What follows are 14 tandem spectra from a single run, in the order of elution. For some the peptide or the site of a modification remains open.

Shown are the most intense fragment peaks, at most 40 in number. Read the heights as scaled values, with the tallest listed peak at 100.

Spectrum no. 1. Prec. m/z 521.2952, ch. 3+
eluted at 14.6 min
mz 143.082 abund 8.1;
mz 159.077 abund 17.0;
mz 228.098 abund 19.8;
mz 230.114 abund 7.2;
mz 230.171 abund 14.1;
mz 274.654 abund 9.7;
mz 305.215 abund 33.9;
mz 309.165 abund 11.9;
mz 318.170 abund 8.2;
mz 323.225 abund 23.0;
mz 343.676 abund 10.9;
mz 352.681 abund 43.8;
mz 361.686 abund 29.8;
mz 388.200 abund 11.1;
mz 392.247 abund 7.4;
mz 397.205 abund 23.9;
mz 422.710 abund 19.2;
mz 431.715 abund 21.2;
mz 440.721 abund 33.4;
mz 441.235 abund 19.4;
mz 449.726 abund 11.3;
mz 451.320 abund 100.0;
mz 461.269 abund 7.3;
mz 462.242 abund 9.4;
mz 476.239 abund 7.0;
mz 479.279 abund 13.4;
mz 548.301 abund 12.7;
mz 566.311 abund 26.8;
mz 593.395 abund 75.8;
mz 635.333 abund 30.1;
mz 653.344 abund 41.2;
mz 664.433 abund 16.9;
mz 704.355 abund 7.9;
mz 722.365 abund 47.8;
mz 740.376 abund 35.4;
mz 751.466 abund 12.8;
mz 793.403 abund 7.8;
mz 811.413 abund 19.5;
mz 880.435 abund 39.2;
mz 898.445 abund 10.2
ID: (tmtpro)-SSSSSASAAAK(tmtpro)
Posterior probability: 99%
Calculated monoisotopic mass: 1560.8604 Da | Observed mass: 1560.864 Da
What each peak is: 143.08 (int AA), 159.08 (int SA), 230.11 (int ASA), 305.22 (tag ion), 392.25 (b1), 451.32 (y1), 461.27 (b2-H2O), 479.28 (b2), 548.30 (b3-H2O), 566.31 (b3), 593.40 (y3), 635.33 (b4-H2O), 653.34 (b4), 664.43 (y4), 722.37 (b5-H2O), 740.38 (b5), 751.47 (y5), 793.40 (b6-H2O), 811.41 (b6), 880.44 (b7-H2O), 898.45 (b7)

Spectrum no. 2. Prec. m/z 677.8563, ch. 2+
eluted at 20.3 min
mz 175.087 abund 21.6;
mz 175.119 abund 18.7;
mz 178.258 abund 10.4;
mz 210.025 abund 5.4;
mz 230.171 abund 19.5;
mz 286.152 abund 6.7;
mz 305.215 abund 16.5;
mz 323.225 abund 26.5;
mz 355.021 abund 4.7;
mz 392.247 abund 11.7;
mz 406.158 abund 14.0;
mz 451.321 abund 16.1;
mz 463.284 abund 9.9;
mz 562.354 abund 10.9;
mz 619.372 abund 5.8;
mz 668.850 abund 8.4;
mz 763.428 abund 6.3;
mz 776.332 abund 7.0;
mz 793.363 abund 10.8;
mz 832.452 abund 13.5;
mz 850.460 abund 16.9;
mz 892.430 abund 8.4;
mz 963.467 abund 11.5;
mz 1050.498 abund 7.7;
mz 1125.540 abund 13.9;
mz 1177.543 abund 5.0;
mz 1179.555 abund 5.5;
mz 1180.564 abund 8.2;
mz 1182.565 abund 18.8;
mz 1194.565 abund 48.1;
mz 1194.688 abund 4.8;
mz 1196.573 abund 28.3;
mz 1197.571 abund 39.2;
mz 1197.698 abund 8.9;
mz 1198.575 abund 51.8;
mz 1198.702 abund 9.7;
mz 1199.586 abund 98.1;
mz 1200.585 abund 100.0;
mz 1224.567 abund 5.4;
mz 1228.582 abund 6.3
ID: (tmtpro)-SAVGSGSW(ox)QR
Posterior probability: 75%
Observed mass: 1353.698 Da
What each peak is: 175.12 (y1), 286.15 (y2-NH3), 305.22 (tag ion), 392.25 (b1), 463.28 (b2), 562.35 (b3), 619.37 (b4), 668.85 (parent-H2O++), 763.43 (b6), 776.33 (y7-NH3), 793.36 (y7), 832.45 (b7-H2O), 850.46 (b7), 892.43 (y8), 963.47 (y9)

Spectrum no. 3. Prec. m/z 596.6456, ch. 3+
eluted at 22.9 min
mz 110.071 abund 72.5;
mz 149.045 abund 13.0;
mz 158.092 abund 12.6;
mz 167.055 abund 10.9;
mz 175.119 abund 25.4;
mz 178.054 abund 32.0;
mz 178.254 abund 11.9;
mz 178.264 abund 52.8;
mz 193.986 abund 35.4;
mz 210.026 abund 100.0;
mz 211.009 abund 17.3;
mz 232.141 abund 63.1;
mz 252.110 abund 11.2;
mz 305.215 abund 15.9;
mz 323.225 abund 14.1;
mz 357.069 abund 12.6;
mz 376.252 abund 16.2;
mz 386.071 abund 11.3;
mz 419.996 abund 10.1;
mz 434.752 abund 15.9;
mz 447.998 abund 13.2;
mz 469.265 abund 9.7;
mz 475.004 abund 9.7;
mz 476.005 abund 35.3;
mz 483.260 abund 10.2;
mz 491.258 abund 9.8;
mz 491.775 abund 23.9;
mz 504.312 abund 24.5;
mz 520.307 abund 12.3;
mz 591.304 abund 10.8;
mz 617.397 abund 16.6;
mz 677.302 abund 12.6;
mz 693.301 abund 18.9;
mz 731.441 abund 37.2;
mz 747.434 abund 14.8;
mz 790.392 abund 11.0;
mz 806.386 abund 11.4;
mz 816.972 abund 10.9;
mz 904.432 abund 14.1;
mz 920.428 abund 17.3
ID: (tmtpro)-AQINHNIAM(ox)QN(deam)GR
Posterior probability: 98%
Calculated monoisotopic mass: 1786.9069 Da | Observed mass: 1786.915 Da
What each peak is: 110.07 (Imm-H), 158.09 (y1-NH3), 175.12 (y1), 232.14 (y2), 252.11 (int NH), 305.22 (tag ion), 376.25 (b1), 434.75 (b5++), 483.26 (b6-NH3++), 491.78 (b6++), 504.31 (b2), 617.40 (b3), 693.30 (y6), 731.44 (b4), 806.39 (y7), 920.43 (y8)

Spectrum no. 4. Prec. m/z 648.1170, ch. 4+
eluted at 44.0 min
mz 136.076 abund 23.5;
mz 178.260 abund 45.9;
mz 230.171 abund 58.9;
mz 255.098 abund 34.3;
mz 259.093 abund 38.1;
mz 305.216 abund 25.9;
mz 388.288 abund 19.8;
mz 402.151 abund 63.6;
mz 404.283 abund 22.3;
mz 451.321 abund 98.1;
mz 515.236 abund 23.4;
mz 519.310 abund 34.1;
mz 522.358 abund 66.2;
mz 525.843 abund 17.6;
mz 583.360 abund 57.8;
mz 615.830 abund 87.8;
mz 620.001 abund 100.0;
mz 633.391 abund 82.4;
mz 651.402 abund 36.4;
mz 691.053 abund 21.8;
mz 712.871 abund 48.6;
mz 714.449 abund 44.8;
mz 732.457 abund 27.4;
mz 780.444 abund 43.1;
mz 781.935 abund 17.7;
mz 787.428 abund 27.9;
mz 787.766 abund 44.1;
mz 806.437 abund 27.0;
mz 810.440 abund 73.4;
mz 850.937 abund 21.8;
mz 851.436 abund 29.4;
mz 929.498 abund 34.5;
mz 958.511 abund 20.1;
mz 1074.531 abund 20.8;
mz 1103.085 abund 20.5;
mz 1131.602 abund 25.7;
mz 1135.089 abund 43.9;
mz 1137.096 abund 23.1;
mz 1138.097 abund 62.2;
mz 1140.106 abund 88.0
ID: (tmtpro)-VDK(tmtpro)VDEERYDVE(-h2o)AK(tmtpro)
Posterior probability: 75%
Observed mass: 2588.439 Da
What each peak is: 136.08 (Imm-Y), 259.09 (int EE), 305.22 (tag ion), 404.28 (b1), 451.32 (y1), 519.31 (b2), 522.36 (y2), 525.84 (b4++), 583.36 (b5++), 620.00 (b10+++), 633.39 (y3), 691.05 (y12+++), 712.87 (y9++), 714.45 (y4-H2O), 732.46 (y4), 781.94 (b8-NH3++), 929.50 (b10++)

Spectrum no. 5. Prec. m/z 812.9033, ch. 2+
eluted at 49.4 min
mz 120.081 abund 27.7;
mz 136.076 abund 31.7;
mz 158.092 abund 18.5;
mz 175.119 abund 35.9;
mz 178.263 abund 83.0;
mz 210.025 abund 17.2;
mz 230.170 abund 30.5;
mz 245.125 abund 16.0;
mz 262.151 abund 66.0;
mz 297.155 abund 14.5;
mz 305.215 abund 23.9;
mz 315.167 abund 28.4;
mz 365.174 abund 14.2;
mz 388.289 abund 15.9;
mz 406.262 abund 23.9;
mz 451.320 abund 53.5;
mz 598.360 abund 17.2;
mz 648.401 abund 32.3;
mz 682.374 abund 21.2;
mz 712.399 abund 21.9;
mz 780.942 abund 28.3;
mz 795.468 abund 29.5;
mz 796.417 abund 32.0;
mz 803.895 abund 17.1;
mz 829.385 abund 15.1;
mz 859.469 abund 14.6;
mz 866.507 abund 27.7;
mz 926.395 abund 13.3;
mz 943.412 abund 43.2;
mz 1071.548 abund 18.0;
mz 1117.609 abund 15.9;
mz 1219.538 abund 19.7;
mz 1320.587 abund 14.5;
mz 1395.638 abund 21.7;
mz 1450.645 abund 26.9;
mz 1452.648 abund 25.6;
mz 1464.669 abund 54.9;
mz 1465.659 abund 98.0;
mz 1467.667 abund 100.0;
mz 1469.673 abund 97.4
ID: (tmtpro)-TFENFQYESR
Posterior probability: 99%
Calculated monoisotopic mass: 1623.7854 Da | Observed mass: 1623.792 Da
What each peak is: 120.08 (Imm-F), 136.08 (Imm-Y), 158.09 (y1-NH3), 175.12 (y1), 245.13 (y2-NH3), 262.15 (y2), 305.22 (tag ion), 406.26 (b1), 682.37 (b3), 796.42 (b4), 803.90 (parent-H2O++), 829.39 (y6), 926.40 (y7-NH3), 1071.55 (b6), 1219.54 (y9)

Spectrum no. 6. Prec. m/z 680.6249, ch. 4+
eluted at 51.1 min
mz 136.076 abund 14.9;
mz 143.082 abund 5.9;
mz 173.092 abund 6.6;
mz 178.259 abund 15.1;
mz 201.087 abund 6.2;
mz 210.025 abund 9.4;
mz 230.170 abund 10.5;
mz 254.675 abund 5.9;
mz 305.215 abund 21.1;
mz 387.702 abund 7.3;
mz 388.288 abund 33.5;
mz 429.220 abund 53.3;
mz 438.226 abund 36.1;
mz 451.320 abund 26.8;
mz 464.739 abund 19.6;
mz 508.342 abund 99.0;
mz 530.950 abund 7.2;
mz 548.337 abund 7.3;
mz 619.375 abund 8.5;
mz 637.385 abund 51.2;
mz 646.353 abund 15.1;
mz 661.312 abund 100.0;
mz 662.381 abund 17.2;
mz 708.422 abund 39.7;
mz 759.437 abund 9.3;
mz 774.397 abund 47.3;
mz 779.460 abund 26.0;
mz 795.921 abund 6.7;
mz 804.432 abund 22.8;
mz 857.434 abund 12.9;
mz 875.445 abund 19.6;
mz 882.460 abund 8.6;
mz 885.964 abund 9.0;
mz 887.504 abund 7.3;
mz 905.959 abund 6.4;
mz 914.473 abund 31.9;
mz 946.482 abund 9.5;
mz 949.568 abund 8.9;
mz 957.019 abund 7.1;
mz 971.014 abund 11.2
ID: (tmtpro)-D(-h2o)GSDITANDK(tmtpro)YGLAAEGK(tmtpro)
Posterior probability: 35%
Next best: (tmtpro)-DGSD(-h2o)ITANDK(tmtpro)YGLAAEGK(tmtpro), 35%; (tmtpro)-DGS(-h2o)DITANDK(tmtpro)YGLAAEGK(tmtpro), 20%
Observed mass: 2718.470 Da
What each peak is, taking the likeliest candidate: 136.08 (Imm-Y), 143.08 (int AA), 173.09 (int TA), 201.09 (int AE), 254.68 (y2++), 305.22 (tag ion), 451.32 (y1), 508.34 (y2), 548.34 (int DK(tmtpro)), 619.38 (y3-H2O), 637.39 (y3), 661.31 (b4), 662.38 (int NDK(tmtpro)), 708.42 (y4), 774.40 (b5), 779.46 (y5), 795.92 (b10-NH3++), 804.43 (b10++), 857.43 (b6-H2O), 875.45 (b6), 885.96 (b11++), 887.50 (y11++), 905.96 (b12-NH3++), 914.47 (b12++), 946.48 (b7), 949.57 (y7), 971.01 (b13++)

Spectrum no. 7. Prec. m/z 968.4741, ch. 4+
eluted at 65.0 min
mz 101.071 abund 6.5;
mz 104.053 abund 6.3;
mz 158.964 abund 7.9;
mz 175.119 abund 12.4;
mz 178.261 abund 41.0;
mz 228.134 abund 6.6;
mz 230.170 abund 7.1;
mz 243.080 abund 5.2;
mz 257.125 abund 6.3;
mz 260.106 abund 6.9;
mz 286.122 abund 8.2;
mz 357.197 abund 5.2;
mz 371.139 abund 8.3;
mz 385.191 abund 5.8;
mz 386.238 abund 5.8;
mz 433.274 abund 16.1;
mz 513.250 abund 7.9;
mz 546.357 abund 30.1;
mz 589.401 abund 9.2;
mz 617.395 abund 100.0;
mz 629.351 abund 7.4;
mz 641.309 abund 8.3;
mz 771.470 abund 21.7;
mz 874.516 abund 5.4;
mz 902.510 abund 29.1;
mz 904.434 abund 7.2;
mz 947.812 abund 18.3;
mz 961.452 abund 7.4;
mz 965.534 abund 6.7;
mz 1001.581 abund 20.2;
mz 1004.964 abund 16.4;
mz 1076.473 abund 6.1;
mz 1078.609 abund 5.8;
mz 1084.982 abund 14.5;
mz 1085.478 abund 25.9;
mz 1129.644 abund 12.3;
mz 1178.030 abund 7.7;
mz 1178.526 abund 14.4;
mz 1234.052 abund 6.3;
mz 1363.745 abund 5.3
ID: (tmtpro)-QLAPGMVQQMQSVC(cam)SDC(cam)N(-nh3)GEGEVINEK(tmtpro)DR
Posterior probability: 35%
Observed mass: 3869.867 Da
What each peak is: 101.07 (Imm-Q), 104.05 (Imm-M), 175.12 (y1), 228.13 (int VQ), 257.13 (int QQ), 260.11 (int QM), 286.12 (int PGM), 385.19 (int PGMV), 433.27 (b1), 513.25 (int PGMVQ), 546.36 (b2), 589.40 (a3), 617.40 (b3), 641.31 (y14+++), 771.47 (b5), 874.52 (a6), 902.51 (b6), 961.45 (y14++), 965.53 (y5), 1001.58 (b7), 1004.96 (y15++), 1076.47 (y16-NH3++), 1078.61 (y6), 1084.98 (y16++), 1085.48 (y26+++), 1129.64 (b8), 1178.03 (y18++), 1178.53 (y18++ iso1), 1363.75 (y9)

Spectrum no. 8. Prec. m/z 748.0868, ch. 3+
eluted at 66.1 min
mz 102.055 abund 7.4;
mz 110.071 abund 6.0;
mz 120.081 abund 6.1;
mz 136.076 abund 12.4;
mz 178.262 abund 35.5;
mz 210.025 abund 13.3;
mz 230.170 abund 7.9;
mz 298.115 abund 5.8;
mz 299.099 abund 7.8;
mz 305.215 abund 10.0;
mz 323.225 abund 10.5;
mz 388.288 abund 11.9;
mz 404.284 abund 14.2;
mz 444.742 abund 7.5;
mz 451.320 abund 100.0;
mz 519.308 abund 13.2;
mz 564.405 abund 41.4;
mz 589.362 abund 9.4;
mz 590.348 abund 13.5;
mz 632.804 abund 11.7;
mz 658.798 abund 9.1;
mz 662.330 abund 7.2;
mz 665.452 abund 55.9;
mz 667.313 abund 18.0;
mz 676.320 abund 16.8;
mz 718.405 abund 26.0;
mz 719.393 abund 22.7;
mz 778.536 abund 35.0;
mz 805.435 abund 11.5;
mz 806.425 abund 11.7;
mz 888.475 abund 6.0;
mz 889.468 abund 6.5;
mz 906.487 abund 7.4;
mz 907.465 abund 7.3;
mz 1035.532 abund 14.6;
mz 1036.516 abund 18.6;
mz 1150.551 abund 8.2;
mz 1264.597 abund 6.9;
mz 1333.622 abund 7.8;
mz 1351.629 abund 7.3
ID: (tmtpro)-VN(deam)AESTENNSLLTIK(tmtpro)
Posterior probability: 95%
Calculated monoisotopic mass: 2241.2349 Da | Observed mass: 2241.239 Da
What each peak is: 102.06 (Imm-E), 305.22 (tag ion), 404.28 (b1), 451.32 (y1), 519.31 (b2), 564.41 (y2), 590.35 (b3), 665.45 (y3), 719.39 (b4), 778.54 (y4), 806.43 (b5), 889.47 (b6-H2O), 907.47 (b6), 1036.52 (b7), 1150.55 (b8), 1264.60 (b9), 1333.62 (b10-H2O), 1351.63 (b10)

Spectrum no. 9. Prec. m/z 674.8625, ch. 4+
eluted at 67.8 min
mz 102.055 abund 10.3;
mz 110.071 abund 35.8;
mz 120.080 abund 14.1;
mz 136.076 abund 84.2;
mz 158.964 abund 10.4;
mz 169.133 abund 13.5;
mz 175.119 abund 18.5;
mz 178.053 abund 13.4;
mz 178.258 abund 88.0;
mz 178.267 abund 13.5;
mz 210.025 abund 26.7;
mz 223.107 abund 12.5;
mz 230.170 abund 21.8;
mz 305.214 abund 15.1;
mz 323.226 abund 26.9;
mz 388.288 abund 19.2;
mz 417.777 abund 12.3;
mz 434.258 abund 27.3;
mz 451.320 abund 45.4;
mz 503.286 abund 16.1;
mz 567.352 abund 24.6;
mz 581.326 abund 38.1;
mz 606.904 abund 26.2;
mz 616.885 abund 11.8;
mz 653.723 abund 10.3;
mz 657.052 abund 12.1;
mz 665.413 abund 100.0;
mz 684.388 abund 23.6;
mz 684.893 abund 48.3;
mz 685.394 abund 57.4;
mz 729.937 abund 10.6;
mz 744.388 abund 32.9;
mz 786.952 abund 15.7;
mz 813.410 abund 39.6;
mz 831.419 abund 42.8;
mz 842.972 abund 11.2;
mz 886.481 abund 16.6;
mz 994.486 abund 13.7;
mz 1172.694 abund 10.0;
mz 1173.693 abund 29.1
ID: (tmtpro)-EFYSYENEPVGIENLK(tmtpro)R via the M+1 peak
Posterior probability: 99%
Calculated monoisotopic mass: 2694.4150 Da | Observed mass: 2695.421 Da (M+1 peak)
What each peak is: 102.06 (Imm-E), 120.08 (Imm-F), 136.08 (Imm-Y), 175.12 (y1), 305.21 (tag ion), 417.78 (y4++), 434.26 (b1), 567.35 (y7++), 581.33 (b2), 616.89 (y8++), 665.41 (y9++), 729.94 (y10++), 744.39 (b3), 786.95 (y11++), 813.41 (b4-H2O), 831.42 (b4), 842.97 (y12-NH3++), 994.49 (b5)

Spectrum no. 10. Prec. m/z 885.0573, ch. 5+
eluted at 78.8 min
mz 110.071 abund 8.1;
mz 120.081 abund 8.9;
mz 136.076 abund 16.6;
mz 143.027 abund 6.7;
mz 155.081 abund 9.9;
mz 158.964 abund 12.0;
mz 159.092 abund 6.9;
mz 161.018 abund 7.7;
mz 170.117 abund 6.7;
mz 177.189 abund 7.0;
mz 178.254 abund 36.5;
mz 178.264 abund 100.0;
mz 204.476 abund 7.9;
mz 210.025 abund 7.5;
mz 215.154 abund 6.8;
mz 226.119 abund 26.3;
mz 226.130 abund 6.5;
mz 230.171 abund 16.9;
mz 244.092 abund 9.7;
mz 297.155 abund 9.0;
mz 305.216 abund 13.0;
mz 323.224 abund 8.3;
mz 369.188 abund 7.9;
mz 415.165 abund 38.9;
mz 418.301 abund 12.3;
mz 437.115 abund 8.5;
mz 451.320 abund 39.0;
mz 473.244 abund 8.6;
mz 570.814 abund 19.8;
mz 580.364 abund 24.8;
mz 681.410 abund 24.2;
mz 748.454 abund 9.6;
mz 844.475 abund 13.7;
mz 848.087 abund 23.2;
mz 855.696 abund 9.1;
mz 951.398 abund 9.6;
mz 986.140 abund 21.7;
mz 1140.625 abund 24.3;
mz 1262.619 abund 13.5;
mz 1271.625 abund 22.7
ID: QDLPK(tmtpro)DC(cam)FIVYQGHHGDVGAPMADVILPGAAYTEK(tmtpro)
Posterior probability: 60%
Observed mass: 4420.250 Da
What each peak is: 110.07 (Imm-H), 120.08 (Imm-F), 136.08 (Imm-Y), 155.08 (int PG), 226.12 (int GAP), 244.09 (b2), 297.16 (int PGAA), 305.22 (tag ion), 415.17 (int PMAD), 451.32 (y1), 570.81 (y8++), 580.36 (y2), 681.41 (y3), 844.48 (y4), 848.09 (b20+++), 986.14 (b24+++), 1140.63 (y8), 1262.62 (b20-H2O++), 1271.63 (b20++)

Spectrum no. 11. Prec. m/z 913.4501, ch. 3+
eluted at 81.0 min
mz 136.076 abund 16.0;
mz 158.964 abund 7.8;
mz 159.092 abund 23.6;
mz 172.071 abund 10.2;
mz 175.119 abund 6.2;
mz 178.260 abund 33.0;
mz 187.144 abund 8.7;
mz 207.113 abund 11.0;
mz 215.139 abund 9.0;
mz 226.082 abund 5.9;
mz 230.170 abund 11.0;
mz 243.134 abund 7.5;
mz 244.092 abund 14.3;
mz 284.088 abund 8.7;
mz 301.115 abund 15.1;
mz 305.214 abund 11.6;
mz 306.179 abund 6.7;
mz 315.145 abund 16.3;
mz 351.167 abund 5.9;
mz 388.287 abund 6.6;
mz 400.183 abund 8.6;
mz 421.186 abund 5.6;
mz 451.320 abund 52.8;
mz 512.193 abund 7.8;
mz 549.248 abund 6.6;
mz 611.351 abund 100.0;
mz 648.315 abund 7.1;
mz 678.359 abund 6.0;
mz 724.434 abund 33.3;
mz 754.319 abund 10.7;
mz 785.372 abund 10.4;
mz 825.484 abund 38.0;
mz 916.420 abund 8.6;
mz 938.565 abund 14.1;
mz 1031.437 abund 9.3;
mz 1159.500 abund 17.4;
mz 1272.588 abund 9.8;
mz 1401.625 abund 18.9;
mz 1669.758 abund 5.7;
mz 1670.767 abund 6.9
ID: AYWQVHMDQLEVGNELTLC(cam)K(tmtpro)
Posterior probability: 90%
Calculated monoisotopic mass: 2737.3528 Da | Observed mass: 2737.328 Da
What each peak is: 136.08 (Imm-Y), 159.09 (Imm-W), 172.07 (int GN), 187.14 (int LT-CO), 207.11 (a2), 215.14 (int LT), 243.13 (int LE), 244.09 (int DQ), 301.12 (int GNE), 305.21 (tag ion), 306.18 (y2++), 315.15 (int WQ), 400.18 (int EVGN), 421.19 (b3), 451.32 (y1), 512.19 (int HMDQ), 549.25 (b4), 611.35 (y2), 648.32 (b5), 724.43 (y3), 785.37 (b6), 825.48 (y4), 916.42 (b7), 938.57 (y5), 1031.44 (b8), 1159.50 (b9), 1272.59 (b10), 1401.63 (b11)

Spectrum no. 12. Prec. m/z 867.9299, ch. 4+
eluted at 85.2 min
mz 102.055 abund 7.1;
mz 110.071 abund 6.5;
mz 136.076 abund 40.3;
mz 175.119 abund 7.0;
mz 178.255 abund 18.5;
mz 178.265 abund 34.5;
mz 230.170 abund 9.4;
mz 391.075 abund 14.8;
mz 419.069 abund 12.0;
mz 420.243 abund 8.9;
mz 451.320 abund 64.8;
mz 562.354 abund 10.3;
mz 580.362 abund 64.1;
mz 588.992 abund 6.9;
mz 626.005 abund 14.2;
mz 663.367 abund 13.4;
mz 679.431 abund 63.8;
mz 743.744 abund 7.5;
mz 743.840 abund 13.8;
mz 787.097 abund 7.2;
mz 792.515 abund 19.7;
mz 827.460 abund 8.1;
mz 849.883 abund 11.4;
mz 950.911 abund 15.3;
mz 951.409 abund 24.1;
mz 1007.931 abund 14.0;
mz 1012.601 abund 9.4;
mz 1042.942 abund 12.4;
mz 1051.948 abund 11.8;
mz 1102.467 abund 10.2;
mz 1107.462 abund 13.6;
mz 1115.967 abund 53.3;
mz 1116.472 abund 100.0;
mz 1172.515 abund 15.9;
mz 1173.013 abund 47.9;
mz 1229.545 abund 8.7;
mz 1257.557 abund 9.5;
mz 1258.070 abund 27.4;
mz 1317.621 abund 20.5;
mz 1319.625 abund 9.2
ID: (tmtpro)-DSMTVC(cam)W(diox)NRPDSDGGSEIIGYIVEK(tmtpro)
Posterior probability: 50%
Next best: (tmtpro)-DSM(diox)TVC(cam)WNRPDSDGGSEIIGYIVEK(tmtpro), 30%
Observed mass: 3467.690 Da
What each peak is, taking the likeliest candidate: 102.06 (Imm-E), 136.08 (Imm-Y), 420.24 (b1), 451.32 (y1), 562.35 (y2-H2O), 580.36 (y2), 679.43 (y3), 743.84 (b9++), 792.52 (y4), 849.88 (b11++), 950.91 (b13++), 951.41 (b13++ iso1), 1007.93 (b15++), 1012.60 (y6), 1042.94 (b16-NH3++), 1107.46 (b17-NH3++), 1115.97 (b17++), 1116.47 (b17++ iso1), 1172.52 (b18++), 1257.56 (b20++), 1258.07 (b20++ iso1)

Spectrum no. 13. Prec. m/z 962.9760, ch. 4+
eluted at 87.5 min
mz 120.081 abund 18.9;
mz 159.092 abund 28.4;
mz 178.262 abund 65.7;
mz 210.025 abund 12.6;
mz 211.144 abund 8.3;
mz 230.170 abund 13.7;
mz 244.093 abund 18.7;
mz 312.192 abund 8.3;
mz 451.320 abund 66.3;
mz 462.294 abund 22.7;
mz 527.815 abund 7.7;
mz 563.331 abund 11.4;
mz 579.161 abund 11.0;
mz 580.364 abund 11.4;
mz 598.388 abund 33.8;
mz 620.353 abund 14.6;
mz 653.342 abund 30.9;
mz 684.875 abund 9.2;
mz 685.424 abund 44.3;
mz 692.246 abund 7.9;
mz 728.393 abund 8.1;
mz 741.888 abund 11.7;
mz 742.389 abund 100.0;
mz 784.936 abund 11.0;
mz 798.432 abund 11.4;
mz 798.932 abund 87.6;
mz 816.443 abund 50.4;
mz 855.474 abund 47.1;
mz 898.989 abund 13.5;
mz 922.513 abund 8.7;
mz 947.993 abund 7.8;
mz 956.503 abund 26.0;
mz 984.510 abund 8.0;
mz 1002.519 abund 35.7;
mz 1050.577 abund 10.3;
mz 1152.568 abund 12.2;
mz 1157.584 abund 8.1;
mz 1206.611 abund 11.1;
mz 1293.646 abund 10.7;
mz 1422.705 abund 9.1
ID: unassigned
Observed mass: 3847.875 Da

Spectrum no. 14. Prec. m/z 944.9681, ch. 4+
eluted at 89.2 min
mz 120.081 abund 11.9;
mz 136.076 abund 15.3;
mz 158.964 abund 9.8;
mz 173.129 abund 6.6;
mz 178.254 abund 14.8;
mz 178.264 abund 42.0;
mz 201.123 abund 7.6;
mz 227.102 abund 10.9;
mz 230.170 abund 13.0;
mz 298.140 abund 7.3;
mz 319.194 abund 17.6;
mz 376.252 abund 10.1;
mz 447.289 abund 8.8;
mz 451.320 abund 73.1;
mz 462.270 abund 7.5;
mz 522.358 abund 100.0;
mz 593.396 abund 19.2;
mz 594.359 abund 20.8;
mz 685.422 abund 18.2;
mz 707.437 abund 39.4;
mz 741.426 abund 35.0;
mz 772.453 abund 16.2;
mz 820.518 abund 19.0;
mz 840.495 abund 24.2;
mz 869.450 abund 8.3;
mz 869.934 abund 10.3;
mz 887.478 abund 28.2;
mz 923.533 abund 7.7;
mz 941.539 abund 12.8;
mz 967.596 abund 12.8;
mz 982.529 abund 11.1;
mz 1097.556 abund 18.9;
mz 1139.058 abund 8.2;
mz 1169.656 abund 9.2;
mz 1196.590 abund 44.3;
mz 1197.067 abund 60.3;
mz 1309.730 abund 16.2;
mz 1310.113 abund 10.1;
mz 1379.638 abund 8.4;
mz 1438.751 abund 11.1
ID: (tmtpro)-AAFFVTLDESEQGYREEDPEASIDSYAK(tmtpro) via the M+1 peak
Posterior probability: 55%
Next best: (tmtpro)-AAFFVTLDESEQ(deam)GYREEDPEASIDSYAK(tmtpro), 25%
Observed mass: 3775.843 Da (M+1 peak)
What each peak is, taking the likeliest candidate: 120.08 (Imm-F), 136.08 (Imm-Y), 173.13 (int VT-CO), 201.12 (int VT), 227.10 (int PE), 298.14 (int PEA), 376.25 (b1), 447.29 (b2), 451.32 (y1), 522.36 (y2), 594.36 (b3), 685.42 (y3), 741.43 (b4), 772.45 (y4), 840.50 (b5), 887.48 (y5), 923.53 (b6-H2O), 941.54 (b6), 1139.06 (b17++), 1169.66 (b8), 1379.64 (b22-H2O++)

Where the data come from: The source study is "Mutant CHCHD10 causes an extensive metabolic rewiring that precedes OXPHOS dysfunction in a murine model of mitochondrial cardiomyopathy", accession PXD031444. The sample is from Mus musculus. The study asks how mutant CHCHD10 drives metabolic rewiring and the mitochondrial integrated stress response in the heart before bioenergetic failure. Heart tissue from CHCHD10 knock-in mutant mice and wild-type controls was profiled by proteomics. The sample: material: heart. The proteins underwent trypsin digestion. The mass spectrometer used was Orbitrap Fusion Lumos, with HCD as the fragmentation method.